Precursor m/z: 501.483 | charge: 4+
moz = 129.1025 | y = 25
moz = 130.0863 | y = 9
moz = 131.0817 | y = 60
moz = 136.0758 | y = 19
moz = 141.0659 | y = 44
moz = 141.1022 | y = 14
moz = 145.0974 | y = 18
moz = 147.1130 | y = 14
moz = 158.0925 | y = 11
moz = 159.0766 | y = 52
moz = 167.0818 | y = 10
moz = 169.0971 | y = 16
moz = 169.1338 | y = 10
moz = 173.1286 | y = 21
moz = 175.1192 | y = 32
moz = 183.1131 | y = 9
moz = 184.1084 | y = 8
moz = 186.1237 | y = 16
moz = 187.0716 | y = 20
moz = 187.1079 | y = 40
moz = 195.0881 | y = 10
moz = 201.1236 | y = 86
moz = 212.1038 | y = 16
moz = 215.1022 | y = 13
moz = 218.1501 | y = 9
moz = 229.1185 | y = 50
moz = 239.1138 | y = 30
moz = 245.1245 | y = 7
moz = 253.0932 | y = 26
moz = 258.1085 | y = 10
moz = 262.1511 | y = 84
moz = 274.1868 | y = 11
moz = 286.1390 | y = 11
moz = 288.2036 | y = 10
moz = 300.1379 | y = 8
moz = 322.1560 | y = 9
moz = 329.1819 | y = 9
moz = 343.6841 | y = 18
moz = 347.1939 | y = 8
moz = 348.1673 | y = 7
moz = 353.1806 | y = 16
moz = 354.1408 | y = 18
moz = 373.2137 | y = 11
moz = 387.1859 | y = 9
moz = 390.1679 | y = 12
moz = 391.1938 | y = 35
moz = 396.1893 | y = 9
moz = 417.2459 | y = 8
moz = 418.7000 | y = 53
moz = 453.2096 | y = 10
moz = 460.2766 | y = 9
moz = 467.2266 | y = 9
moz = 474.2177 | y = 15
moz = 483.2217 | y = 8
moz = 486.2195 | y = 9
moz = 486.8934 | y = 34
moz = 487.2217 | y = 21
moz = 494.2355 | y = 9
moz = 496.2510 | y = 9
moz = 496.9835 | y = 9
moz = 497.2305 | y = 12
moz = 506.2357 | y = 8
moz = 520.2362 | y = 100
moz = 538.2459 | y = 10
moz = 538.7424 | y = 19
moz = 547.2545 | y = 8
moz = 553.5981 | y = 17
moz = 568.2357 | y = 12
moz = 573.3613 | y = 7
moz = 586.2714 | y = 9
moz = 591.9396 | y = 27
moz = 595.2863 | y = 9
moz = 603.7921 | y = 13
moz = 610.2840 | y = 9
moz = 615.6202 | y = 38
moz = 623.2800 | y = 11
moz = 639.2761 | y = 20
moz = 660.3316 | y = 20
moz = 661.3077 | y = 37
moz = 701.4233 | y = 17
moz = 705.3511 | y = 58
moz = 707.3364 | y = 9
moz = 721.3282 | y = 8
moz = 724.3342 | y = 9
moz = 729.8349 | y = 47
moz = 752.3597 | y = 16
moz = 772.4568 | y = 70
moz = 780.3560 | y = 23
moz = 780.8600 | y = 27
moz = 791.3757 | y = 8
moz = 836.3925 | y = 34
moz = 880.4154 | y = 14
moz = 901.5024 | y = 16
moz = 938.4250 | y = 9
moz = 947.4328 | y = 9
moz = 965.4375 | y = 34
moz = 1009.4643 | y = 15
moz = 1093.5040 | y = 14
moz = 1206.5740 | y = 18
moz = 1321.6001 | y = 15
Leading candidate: GTADVTHDLQEMK(+57.02)EESR (prob. 0.90)
Modifications: carbamidomethylation on K13; Monoisotopic mass: 2001.9062 Da; Residues the ladder does not order: G1-T2
Ions assigned: 131.0817 (a2); 141.0659 (b2-18); 158.0925 (y1-17); 159.0766 (b2); 173.1286 (int(VT-28)); 175.1192 (y1); 183.1131 (int(VT-18)); 187.0716 (int(AD)); 187.1079 (int(DV-28)); 201.1236 (int(VT)); 212.1038 (b3-18); 215.1022 (int(DV)); 229.1185 (int(DL)); 239.1138 (int(TH)); 245.1245 (y2-17); 253.0932 (int(HD)); 258.1085 (int(QE)); 262.1511 (y2); 286.1390 (int(ADV)); 353.1806 (y5^2); 354.1408 (int(THD)); 387.1859 (int(TADV)); 390.1679 (b8-18^2); 391.1938 (y3); 418.7000 (y6^2); 453.2096 (int(DVTH)); 467.2266 (int(THDL)); 474.2177 (y7-18^2); 483.2217 (y7^2); 486.2195 (int(DLQE)); 486.8934 (y11^3); 494.2355 (int(HDLQ)); 496.9835 (precursor-18^4); 497.2305 (precursor-17^4); 520.2362 (y4); 538.2459 (b14^3); 538.7424 (y8-17^2); 547.2545 (y8^2); 553.5981 (y13^3); 591.9396 (y14^3); 595.2863 (y9-17^2); 603.7921 (y9^2); 615.6202 (y15^3); 661.3077 (y10^2); 705.3511 (y5); 721.3282 (y11-17^2); 729.8349 (y11^2); 780.3560 (y12^2); 780.8600 (y12^2 13C); 836.3925 (y6); 947.4328 (y7-18); 965.4375 (y7); 1093.5040 (y8); 1206.5740 (y9); 1321.6001 (y10)

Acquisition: In terms of species, the sample is from Homo sapiens. Sample details: material: lens fiber cells; extract: urea-insoluble fraction. Enzyme used for proteolysis: trypsin. Instrument = Q Exactive; fragmentation = HCD.